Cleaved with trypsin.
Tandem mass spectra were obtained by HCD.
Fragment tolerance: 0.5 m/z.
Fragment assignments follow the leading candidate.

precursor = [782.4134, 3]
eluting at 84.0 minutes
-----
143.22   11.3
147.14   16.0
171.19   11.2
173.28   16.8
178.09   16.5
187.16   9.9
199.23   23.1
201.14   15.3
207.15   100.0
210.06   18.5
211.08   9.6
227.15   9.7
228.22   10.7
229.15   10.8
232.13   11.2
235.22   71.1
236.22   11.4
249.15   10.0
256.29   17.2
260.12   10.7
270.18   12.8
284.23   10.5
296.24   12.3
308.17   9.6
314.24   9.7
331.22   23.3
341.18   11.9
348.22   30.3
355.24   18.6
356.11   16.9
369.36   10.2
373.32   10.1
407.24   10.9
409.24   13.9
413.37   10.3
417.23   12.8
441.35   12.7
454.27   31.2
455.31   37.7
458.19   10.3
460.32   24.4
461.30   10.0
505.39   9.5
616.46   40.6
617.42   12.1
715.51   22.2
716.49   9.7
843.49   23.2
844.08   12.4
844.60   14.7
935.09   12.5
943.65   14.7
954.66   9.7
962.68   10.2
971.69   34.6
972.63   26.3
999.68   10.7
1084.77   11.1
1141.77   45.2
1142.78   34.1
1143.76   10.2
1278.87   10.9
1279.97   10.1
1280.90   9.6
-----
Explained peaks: 232.13 [y2 +GR], 331.22 [y3 +V], 460.32 [y4 +E], 616.46 [y6 +GV], 715.51 [y7 +V], 971.69 [y9 +QQ], 1084.77 [y10 +I], 1141.77 [y11 +G], 1278.87 [y12 +H], 235.22 [b2 +SF], 348.22 [b3 +L], 314.24 [y3-NH3], 207.15 [a2], 617.42 [y6 M+1], 716.49 [y7 M+1], 972.63 [y9 M+1], 1142.78 [y11 M+1], 1279.97 [y12 M+1]
Potential peptides: {"SFLLSIYNEHGIQQVGVEVGR": "99%"}
Mass error: +0.4 ppm
Cleavages seen: 11 of 20
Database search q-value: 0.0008
Observed mass: 2344.218 Da
Order not fixed by the main ion series: S1-F2, L4-E9, G16-V17, G20-R21